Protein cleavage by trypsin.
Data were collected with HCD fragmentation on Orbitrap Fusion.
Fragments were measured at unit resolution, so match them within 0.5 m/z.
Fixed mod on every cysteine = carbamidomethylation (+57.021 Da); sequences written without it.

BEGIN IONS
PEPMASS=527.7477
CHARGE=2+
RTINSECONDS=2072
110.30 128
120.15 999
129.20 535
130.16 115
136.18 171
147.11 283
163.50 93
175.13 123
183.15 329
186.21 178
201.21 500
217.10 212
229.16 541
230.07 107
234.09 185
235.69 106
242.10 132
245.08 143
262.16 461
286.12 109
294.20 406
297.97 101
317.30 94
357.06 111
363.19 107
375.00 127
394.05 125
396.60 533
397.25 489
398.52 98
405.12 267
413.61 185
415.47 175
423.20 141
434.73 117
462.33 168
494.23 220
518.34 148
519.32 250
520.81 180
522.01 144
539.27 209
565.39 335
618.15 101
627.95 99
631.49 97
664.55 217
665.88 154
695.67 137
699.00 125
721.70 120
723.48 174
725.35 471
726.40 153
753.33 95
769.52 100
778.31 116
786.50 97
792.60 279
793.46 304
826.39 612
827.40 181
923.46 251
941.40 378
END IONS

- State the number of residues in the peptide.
  It has 9 residues.

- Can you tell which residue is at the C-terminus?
  Residue: lysine (K).

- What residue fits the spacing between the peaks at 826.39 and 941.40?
  Observed difference: 115.01. Matching residue: aspartate (D). Residue mass: 115.03.

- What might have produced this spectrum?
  {"IDTCAAEFK": "99%"}

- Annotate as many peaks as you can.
  120.15: Imm-F
129.20: y1-H2O
147.11: y1
201.21: a2
229.16: b2
294.20: y2
363.19: y6^2
423.20: y3
494.23: y4
565.39: y5
725.35: y6
726.40: y6 iso1
826.39: y7
827.40: y7 iso1
941.40: y8